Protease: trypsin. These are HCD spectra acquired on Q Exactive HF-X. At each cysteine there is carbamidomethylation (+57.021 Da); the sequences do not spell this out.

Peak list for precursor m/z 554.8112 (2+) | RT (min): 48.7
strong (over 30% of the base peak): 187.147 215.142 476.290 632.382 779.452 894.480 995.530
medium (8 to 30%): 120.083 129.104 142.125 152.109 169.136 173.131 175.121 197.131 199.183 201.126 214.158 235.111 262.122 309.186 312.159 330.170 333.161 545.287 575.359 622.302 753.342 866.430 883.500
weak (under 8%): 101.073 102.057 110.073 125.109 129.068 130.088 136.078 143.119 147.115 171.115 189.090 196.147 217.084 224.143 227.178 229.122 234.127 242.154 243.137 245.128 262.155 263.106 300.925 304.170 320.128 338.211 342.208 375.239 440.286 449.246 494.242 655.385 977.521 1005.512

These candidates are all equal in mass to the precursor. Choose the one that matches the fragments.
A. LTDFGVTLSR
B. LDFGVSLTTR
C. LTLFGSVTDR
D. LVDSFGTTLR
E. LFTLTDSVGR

A, i.e. LTDFGVTLSR.

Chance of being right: 99%
Interpreted peaks:
175.121	y1+
262.155	y2+
375.239	y3+
476.290	y4+
575.359	y5+
632.382	y6+
779.452	y7+
894.480	y8+
995.530	y9+
215.142	b2+
330.170	b3+
245.128	y2-NH3+
977.521	y9-H2O+
197.131	b2-H2O+
312.159	b3-H2O+
187.147	a2+
173.131	int(VT-CO)
189.090	int(TD-CO)
201.126	int(VT)
217.084	int(TD)
235.111	int(DF-CO)
263.106	int(DF)
304.170	int(FGV)
320.128	int(DFG)
120.083	Imm-F
Another precursor seems to contribute: QLLMGAGFDR (2+), giving b2+ 242.154, y4+ 494.242, y6+ 622.302, y7+ 753.342, y8+ 866.430